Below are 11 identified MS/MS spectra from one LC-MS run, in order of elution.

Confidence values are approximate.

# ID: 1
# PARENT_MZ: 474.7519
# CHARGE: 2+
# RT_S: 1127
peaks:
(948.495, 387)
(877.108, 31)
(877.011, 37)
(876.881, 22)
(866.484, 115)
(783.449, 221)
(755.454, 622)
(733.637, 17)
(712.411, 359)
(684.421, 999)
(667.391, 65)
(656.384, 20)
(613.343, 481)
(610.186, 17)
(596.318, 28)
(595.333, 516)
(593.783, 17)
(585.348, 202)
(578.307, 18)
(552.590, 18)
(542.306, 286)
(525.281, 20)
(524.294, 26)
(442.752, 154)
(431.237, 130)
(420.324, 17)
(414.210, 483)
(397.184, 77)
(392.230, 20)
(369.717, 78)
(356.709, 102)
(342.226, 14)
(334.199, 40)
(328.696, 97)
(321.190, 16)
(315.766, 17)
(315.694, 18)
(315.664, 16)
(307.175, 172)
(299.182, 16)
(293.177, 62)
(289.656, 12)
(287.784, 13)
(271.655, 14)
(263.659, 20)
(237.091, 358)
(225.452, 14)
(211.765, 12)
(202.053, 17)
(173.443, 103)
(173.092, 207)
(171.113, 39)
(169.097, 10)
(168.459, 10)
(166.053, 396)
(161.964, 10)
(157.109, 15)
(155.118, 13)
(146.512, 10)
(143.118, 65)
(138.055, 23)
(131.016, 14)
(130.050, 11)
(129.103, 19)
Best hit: RAADKAVAM(+15.99)
Confidence: 99%
Could also be: none
Peak annotations: a7 684.421, a8 755.454, b6-H2O 595.333, b4 414.210, b6 613.343, y1 166.053, parent 948.495, b7 712.411, y2 237.091, b5 542.306, b8 783.449, y2-CH4SO 173.092, a6 585.348, b6++ 307.175, parent-CH4SO++ 442.752, b7++ 356.709, b4-NH3 397.184, internal AV-CO 143.118, internal AV 171.113, b6-NH3 596.318, b5-H2O 524.294, b8++ 392.230, b5-NH3 525.281, b3 299.182, b5++ 271.655

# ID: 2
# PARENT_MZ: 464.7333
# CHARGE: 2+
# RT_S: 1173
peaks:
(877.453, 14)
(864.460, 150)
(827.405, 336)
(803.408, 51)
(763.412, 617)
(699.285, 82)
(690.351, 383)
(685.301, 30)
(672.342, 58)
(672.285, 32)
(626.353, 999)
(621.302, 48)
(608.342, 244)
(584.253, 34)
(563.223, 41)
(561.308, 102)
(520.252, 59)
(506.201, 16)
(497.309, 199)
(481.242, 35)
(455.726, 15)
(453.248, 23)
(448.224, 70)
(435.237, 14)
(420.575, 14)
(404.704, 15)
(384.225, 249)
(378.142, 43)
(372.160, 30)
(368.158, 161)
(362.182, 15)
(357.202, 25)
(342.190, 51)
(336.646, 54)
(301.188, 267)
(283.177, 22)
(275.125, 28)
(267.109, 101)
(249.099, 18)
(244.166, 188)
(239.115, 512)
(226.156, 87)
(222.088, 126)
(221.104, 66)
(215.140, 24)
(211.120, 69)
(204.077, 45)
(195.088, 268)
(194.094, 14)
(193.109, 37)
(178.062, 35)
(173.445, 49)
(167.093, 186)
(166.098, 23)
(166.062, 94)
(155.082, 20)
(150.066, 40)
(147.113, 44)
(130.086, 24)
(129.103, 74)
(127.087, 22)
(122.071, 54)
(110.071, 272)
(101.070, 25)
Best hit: THEIM(+15.99)GPK
Confidence: 99%
Could also be: none
Peak annotations: y6-CH4SO 626.353, y7-CH4SO 763.412, b2 239.115, y6 690.351, y7 827.405, imm(H) 110.071, y3 301.188, y4-CH4SO 384.225, y5-CH4SO 497.309, y2 244.166, b3 368.158, y5 561.308, y2-H2O 226.156, y1-H2O 129.103, y4 448.224, a2 211.120, b2-H2O 221.104, y6-H2O 672.342, b6-CH4SO 621.302, y1 147.113, b4 481.242, b6 685.301, y1-NH3 130.086, a4 453.248, y3-H2O 283.177, parent-H2O++ 455.726

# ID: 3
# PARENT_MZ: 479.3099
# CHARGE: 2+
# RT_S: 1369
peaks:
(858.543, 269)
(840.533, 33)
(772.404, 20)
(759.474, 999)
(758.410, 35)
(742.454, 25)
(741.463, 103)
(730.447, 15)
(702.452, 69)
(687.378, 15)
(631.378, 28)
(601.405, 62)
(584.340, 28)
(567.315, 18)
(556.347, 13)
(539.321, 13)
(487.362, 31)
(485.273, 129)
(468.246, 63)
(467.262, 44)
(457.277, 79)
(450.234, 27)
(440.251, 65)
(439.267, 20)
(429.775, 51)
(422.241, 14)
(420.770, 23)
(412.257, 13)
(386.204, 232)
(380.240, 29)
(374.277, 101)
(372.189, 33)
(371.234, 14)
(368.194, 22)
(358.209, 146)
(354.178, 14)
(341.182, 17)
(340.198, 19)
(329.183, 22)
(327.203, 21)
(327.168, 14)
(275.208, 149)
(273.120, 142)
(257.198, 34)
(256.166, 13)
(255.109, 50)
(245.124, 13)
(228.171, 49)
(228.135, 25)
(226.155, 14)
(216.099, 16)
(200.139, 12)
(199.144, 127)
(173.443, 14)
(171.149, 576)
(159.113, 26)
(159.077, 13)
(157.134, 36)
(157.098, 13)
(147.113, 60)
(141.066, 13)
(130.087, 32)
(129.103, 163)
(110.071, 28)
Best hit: VVGTNIVKK
Confidence: 99%
Could also be: none
Peak annotations: y7 759.474, a2 171.149, y8 858.543, internal GTNI 386.204, y1-H2O 129.103, y2 275.208, internal GTN 273.120, b2 199.144, y7-H2O 741.463, y3 374.277, y6 702.452, y5 601.405, y1 147.113, y8++ 429.775, internal GTN-H2O 255.109, a3 228.171, y2-H2O 257.198, y8-H2O 840.533, internal VGTN 372.189, y1-NH3 130.087, y4 487.362, y7++ 380.240, b6 584.340, internal NI 228.135, y7-NH3 742.454, y8-H2O++ 420.770, internal TNI 329.183, internal NIV 327.203, b6-NH3 567.315, internal TN 216.099, y7-H2O++ 371.234, b3 256.166, internal VG 157.098, internal GT 159.077, a6 556.347, internal GT-H2O 141.066, internal NI-CO 200.139

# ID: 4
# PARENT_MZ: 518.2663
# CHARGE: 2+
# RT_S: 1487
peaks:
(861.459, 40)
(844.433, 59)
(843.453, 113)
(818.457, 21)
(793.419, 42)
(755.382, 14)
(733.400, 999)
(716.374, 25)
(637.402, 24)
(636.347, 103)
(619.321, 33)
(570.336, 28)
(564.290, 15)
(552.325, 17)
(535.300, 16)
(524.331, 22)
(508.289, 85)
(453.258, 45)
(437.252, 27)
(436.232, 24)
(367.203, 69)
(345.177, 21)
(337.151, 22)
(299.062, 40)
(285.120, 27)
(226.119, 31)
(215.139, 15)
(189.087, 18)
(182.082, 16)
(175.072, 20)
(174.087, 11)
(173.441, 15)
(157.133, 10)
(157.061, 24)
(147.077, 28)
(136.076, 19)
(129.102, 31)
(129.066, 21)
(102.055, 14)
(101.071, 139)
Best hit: SSQPQARVY
Confidence: 99%
Could also be: none
Peak annotations: y6 733.400, imm(Q) 101.071, y5 636.347, y4 508.289, y6++ 367.203, y7-NH3 844.433, internal PQAR 453.258, y7 861.459, y5-NH3 619.321, internal QP 226.119, a2 147.077, b3-H2O 285.120, y3 437.252, y6-NH3 716.374, b2-H2O 157.061, b2 175.072, imm(Y) 136.076, internal PQARV 552.325, y1 182.082, b7 755.382

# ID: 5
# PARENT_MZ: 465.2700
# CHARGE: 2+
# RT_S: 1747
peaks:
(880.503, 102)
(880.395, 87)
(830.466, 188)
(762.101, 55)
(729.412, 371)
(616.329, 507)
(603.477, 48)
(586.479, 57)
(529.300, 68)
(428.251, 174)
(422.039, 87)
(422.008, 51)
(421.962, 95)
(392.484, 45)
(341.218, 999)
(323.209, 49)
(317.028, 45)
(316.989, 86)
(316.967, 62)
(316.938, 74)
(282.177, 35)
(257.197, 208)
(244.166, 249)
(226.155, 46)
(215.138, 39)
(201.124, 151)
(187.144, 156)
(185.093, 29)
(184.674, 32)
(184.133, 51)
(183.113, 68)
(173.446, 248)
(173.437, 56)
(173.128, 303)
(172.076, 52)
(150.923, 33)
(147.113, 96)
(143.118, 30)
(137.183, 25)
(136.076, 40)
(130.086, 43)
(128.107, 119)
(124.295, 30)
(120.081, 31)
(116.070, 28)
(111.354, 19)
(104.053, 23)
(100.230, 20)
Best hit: VTISTSPPK
Confidence: 99%
Could also be: none
Peak annotations: y3 341.218, y6 616.329, y7 729.412, a2 173.128, y2 244.166, y8 830.466, y4 428.251, internal TI-CO 187.144, b2 201.124, y1 147.113, b2-H2O 183.113, y5 529.300, y3-H2O 323.209, y2-H2O 226.155, y1-NH3 130.086, internal TI 215.138, internal SP 185.093

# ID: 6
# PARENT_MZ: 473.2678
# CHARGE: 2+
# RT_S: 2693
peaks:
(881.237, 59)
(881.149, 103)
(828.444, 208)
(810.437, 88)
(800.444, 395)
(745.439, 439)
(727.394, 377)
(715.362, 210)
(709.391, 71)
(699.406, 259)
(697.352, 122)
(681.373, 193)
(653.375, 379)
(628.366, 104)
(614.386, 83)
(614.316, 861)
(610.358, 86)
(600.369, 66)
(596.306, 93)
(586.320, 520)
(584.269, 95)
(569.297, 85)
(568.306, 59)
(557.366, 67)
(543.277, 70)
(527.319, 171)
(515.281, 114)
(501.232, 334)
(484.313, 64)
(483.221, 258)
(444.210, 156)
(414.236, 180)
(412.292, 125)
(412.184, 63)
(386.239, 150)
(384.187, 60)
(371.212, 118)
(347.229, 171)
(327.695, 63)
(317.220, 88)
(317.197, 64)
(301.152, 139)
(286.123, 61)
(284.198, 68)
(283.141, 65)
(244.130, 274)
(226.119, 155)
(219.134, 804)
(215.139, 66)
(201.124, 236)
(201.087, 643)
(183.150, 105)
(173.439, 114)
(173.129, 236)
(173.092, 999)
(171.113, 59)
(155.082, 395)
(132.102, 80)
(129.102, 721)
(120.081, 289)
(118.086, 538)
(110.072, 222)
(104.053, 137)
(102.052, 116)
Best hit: AEDKGILTV
Confidence: 99%
Could also be: none
Peak annotations: a2 173.092, b6 614.316, y2 219.134, b2 201.087, y1 118.086, a6 586.320, y7 745.439, b7 727.394, b5 501.232, internal DK 244.130, a7 699.406, b5-H2O 483.221, y2-H2O 201.124, b8 828.444, internal DKGI 414.236, b4 444.210, internal DKG 301.152, internal KGIL 412.292, b6-H2O 596.306, b8-H2O 810.437, b7-H2O 709.391, internal GIL 284.198, internal LT 215.139, y5-H2O 484.313, internal GI 171.113

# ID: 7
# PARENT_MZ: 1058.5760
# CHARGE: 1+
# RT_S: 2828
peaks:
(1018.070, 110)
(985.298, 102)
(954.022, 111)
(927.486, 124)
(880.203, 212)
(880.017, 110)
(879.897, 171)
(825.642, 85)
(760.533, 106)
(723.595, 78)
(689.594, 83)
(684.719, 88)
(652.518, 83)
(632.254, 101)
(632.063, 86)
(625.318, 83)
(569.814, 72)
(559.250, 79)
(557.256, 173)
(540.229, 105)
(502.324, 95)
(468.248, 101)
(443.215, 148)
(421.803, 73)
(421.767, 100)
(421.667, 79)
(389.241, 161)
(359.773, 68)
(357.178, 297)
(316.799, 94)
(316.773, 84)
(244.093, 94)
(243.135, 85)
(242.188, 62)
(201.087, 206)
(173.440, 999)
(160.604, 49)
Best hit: AEIENIKEL
Confidence: 99%
Could also be: none
Peak annotations: internal IEN 357.178, b2 201.087, b5 557.256, y3 389.241, b4 443.215, b8 927.486, b5-NH3 540.229, y4 502.324, y2-H2O 243.135

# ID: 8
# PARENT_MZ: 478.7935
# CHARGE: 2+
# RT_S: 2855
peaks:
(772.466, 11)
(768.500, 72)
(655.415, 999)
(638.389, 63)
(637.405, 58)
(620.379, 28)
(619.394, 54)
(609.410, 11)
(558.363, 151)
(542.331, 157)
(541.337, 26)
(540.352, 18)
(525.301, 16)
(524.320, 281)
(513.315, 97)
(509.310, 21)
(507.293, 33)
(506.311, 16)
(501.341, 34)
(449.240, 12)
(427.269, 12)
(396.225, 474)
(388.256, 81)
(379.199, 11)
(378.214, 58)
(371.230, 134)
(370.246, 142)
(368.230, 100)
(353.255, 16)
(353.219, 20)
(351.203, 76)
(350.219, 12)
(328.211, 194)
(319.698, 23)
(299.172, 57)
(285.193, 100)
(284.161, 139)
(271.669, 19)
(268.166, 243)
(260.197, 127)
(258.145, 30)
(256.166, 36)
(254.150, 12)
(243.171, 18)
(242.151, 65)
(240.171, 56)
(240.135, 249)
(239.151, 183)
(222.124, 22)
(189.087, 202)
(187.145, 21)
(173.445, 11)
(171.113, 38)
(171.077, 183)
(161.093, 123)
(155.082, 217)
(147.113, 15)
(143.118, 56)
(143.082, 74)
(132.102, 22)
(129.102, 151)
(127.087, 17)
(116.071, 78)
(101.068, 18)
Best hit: STIPGIQKI
Confidence: 99%
Could also be: none
Peak annotations: y6 655.415, internal PGIQ 396.225, internal PGIQK 524.320, internal IPG 268.166, internal PG 155.082, b2 189.087, y6++ 328.211, b2-H2O 171.077, y5 558.363, y3-H2O 370.246, b3-H2O 284.161, y3-NH3 371.230, y2 260.197, a2 161.093, y3 388.256, y7 768.500, internal IQ 242.151, y6-NH3 638.389, internal GIQ 299.172, internal GI-CO 143.118, internal GI 171.113, y4 501.341, y5-NH3 541.337, y6-NH3++ 319.698, y1 132.102, y2-NH3 243.171, internal PG-CO 127.087, internal GIQK 427.269

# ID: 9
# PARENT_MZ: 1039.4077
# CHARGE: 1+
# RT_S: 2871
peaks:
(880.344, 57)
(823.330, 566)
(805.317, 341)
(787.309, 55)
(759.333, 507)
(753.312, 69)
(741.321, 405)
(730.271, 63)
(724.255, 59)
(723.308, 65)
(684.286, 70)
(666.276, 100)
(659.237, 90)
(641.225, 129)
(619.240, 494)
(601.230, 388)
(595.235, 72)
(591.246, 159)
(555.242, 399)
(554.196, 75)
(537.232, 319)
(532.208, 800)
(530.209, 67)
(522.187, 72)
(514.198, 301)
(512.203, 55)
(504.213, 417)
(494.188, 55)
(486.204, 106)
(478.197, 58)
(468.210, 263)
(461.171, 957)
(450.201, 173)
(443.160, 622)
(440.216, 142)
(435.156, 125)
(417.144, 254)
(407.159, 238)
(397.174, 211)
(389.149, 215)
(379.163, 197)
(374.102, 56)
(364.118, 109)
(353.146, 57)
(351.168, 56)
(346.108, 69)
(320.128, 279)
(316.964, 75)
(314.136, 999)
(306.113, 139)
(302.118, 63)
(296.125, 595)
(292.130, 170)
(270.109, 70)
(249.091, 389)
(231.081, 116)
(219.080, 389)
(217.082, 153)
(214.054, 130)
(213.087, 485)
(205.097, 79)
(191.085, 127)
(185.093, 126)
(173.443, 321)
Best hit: SEPDTM(+15.99)ASW
Confidence: 98%
Could also be: none
Peak annotations: b3 314.136, y7 823.330, y7-CH4SO 759.333, y7-H2O 805.317, y2 292.130, b2 217.082, b6-H2O 659.237, y1 205.097, b7-CH4SO 684.286, b5 530.209, b7-H2O 730.271, b5-H2O 512.203

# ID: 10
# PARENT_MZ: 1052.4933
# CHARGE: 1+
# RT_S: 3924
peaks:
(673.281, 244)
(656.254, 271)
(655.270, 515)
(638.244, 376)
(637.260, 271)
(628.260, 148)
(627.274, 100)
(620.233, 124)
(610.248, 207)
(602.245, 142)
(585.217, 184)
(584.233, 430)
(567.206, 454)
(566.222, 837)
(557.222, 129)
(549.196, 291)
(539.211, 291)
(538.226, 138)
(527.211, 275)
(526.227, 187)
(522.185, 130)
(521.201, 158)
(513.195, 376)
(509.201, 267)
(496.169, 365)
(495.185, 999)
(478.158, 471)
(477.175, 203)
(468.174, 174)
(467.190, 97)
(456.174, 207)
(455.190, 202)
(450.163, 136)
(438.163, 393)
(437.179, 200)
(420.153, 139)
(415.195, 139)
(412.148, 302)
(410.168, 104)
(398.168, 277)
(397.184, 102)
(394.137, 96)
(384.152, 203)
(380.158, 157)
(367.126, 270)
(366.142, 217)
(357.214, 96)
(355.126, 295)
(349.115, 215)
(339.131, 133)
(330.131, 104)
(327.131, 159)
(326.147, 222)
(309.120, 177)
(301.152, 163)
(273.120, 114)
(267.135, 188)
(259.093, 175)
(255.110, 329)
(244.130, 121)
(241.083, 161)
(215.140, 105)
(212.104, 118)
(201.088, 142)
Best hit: EENGTAAITF
Confidence: 90%
Could also be: none
Peak annotations: b7-H2O 655.270, b6-H2O 584.233, b5-H2O 513.195, b7-NH3 656.254, b7 673.281, y2 267.135, b6-NH3 585.217, b2 259.093, b6 602.245

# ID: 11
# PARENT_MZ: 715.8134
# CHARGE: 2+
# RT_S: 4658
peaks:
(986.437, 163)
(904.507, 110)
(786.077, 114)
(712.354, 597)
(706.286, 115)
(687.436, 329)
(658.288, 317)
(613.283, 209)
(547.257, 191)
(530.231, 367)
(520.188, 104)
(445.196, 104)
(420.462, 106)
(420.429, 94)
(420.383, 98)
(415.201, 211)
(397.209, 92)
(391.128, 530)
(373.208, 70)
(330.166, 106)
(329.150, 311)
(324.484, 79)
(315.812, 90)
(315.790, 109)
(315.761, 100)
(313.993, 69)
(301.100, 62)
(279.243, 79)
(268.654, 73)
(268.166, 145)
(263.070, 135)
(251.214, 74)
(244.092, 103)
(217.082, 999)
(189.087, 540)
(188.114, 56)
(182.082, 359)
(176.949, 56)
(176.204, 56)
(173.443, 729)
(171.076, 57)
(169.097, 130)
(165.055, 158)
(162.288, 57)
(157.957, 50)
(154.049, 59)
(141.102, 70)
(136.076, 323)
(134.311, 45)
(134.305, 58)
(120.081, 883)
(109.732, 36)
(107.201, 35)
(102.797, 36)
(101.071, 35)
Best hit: SELDPAVM(+15.99)DQFY
Confidence: 99%
Could also be: none
Peak annotations: b2 217.082, imm(F) 120.081, b7 712.354, a2 189.087, internal M(+15.99)DQ 391.128, internal PAVM(+15.99)D 530.231, y1 182.082, imm(Y) 136.076, internal PAVM(+15.99)DQ 658.288, y2 329.150, internal PAVM(+15.99) 415.201, b6 613.283, y8 986.437, internal PAV 268.166, internal M(+15.99)D 263.070, internal PA 169.097, b3 330.166, b4 445.196, internal DQ 244.092, internal LDPA 397.209, internal PA-CO 141.102, imm(Q) 101.071

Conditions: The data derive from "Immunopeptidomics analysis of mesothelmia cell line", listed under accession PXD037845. The material is from Homo sapiens. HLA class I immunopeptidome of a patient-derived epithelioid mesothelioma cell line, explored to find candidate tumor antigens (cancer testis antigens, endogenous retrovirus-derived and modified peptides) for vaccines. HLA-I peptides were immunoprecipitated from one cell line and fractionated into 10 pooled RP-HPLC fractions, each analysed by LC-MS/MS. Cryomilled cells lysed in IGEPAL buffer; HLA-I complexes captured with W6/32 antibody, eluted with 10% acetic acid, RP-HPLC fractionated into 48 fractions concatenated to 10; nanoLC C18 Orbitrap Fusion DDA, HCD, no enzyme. No enzymatic digestion preceded the measurement of these peptides. Measurements were performed with Orbitrap Fusion as the instrument.